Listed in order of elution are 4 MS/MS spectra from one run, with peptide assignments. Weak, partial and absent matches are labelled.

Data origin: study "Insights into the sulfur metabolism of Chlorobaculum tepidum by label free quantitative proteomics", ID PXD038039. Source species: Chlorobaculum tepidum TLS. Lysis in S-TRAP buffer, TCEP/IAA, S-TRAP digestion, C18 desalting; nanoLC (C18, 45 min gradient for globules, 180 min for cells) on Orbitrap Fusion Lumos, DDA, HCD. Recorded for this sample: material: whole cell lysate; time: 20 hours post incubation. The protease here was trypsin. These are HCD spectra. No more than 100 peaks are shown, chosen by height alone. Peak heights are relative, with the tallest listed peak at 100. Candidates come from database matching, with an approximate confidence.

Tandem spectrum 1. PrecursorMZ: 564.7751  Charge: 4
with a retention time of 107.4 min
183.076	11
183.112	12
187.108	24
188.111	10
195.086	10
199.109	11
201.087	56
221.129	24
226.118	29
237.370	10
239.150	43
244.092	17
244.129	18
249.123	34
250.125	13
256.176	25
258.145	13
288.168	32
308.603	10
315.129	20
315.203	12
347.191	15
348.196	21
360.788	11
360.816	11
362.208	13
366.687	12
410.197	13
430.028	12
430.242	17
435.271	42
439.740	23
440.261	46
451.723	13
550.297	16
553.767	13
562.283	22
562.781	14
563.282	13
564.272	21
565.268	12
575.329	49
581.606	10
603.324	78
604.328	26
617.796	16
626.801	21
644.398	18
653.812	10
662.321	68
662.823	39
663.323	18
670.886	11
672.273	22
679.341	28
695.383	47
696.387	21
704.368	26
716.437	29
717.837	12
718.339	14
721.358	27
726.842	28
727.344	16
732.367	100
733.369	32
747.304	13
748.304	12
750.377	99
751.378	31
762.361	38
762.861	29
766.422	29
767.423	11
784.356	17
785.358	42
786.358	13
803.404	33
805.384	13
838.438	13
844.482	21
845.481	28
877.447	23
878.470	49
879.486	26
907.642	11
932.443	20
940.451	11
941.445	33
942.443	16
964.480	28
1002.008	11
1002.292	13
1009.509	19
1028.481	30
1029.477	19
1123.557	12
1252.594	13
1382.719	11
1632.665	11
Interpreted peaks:
435.271 → y3+
550.297 → y4+
679.341 → y5+
750.377 → y6+
878.470 → y7+
439.740 → y7++
1009.509 → y8+
1123.557 → y9+
562.283 → y9++
1252.594 → y10+
626.801 → y10++
662.321 → y11++
726.842 → y12++
762.361 → y13++
256.176 → b2+
440.261 → b4+
603.324 → b5+
732.367 → b6+
366.687 → b6++
803.404 → b7+
932.443 → b8+
553.767 → y9-NH3++
617.796 → y10-H2O++
653.812 → y11-NH3++
717.837 → y12-H2O++
239.150 → b2-NH3+
575.329 → a5+
704.368 → a6+
183.076 → internal-EA-H2O
201.087 → internal-EA
244.092 → internal-EN
315.129 → internal-AEN
562.781 → y9++ M+1
563.282 → y9++ M+2
604.328 → b5+ M+1
662.823 → y11++ M+1
663.323 → y11++ M+2
718.339 → y12-H2O++ M+1
727.344 → y12++ M+1
733.369 → b6+ M+1
751.378 → y6+ M+1
762.861 → y13++ M+1
Best hit: VRPSYEAEAENMKAEDFIR with an M+1 precursor
Chance of being right: 0.99
Not ruled out: n/a
Calculated monoisotopic mass: 2254.0688 Da | Protein's organism: Chlorobaculum tepidum

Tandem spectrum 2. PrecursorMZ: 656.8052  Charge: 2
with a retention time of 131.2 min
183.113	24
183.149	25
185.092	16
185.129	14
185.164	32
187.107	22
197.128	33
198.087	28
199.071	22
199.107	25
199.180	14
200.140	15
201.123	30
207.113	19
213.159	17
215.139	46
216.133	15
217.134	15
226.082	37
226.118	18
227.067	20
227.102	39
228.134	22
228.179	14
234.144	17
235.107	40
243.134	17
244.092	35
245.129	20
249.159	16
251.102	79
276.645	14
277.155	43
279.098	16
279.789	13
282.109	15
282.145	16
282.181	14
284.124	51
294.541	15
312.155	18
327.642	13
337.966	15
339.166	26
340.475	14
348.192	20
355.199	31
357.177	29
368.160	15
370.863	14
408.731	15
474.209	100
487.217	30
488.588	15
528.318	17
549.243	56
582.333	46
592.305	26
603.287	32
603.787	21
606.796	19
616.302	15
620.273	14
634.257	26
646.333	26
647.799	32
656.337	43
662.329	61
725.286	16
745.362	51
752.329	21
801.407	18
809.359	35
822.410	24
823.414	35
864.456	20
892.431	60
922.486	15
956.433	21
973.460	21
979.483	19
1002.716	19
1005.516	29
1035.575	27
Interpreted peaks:
549.243 → y4+
662.329 → y5+
809.359 → y6+
956.433 → y7+
244.092 → b2+
357.177 → b3+
474.209 → y3-H2O+
745.362 → y6-CH4SO+
892.431 → y7-CH4SO+
1005.516 → y8-CH4SO+
226.082 → b2-H2O+
227.067 → b2-NH3+
339.166 → b3-H2O+
487.217 → b4-NH3+
634.257 → b5-NH3+
647.799 → parent-H2O++
Best hit: QDLFM(+15.99)LGW(+15.99)DR
Chance of being right: 0.65
Not ruled out: n/a

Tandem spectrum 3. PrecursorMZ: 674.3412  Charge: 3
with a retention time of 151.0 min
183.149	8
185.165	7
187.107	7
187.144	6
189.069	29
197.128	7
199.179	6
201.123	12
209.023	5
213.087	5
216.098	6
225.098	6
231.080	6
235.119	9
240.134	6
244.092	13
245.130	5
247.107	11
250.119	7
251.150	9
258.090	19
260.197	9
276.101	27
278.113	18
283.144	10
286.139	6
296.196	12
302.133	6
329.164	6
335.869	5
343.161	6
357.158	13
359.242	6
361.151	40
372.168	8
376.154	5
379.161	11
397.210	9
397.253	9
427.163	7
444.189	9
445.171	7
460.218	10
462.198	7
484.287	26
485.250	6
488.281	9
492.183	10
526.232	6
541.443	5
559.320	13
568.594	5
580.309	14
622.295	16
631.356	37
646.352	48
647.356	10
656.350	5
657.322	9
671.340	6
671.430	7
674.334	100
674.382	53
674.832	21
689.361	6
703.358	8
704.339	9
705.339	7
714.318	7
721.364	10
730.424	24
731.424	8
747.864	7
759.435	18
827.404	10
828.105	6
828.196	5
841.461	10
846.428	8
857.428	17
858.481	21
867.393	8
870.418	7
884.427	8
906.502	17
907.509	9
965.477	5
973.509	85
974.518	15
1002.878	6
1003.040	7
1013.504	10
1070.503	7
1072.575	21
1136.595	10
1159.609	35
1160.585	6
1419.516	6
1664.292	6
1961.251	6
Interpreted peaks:
359.242 → y3+
488.281 → y4+
559.320 → y5+
646.352 → y6+
759.435 → y7+
906.502 → y8+
1136.595 → y10+
622.295 → b6+
721.364 → b7+
884.427 → b8+
492.183 → b5-NH3+
703.358 → b7-H2O+
704.339 → b7-NH3+
867.393 → b8-NH3+
647.356 → y6+ M+1
705.339 → b7-NH3+ M+1
907.509 → y8+ M+1
Best hit: QHGADIVYTEFISAEALR with an M+1 precursor
Chance of being right: 0.99
Not ruled out: n/a
Calculated monoisotopic mass: 2019.0062 Da | Protein's organism: Chlorobaculum tepidum

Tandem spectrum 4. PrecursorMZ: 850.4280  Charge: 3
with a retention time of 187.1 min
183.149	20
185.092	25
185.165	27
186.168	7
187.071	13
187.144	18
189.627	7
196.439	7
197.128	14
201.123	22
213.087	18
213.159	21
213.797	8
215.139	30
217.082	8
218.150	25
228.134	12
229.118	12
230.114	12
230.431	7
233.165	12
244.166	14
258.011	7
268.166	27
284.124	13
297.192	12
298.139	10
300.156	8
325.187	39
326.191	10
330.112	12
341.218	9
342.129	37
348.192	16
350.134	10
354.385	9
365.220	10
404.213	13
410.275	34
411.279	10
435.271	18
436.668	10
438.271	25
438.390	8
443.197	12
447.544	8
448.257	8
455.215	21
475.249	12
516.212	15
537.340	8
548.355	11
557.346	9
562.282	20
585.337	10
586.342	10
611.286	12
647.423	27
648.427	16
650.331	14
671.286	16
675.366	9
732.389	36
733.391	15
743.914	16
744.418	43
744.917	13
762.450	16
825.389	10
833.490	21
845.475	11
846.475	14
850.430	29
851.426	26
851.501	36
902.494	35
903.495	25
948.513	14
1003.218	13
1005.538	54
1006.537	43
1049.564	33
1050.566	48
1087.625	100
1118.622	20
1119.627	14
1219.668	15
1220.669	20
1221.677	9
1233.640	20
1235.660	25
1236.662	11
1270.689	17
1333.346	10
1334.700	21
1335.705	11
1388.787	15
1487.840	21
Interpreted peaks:
435.271 → y3+
548.355 → y4+
647.423 → y5+
762.450 → y6+
833.490 → y7+
948.513 → y8+
1005.538 → y9+
1118.622 → y10+
1233.640 → y11+
1334.700 → y12+
330.112 → b3-H2O+
443.197 → b4-H2O+
648.427 → y5+ M+1
1006.537 → y9+ M+1
1119.627 → y10+ M+1
1335.705 → y12+ M+1
Best hit: EMSLLSVPDEITDLGDADVIFIR with an M+1 precursor
Chance of being right: 0.90
Not ruled out: n/a
Calculated monoisotopic mass: 2547.2778 Da | Protein's organism: Chlorobaculum tepidum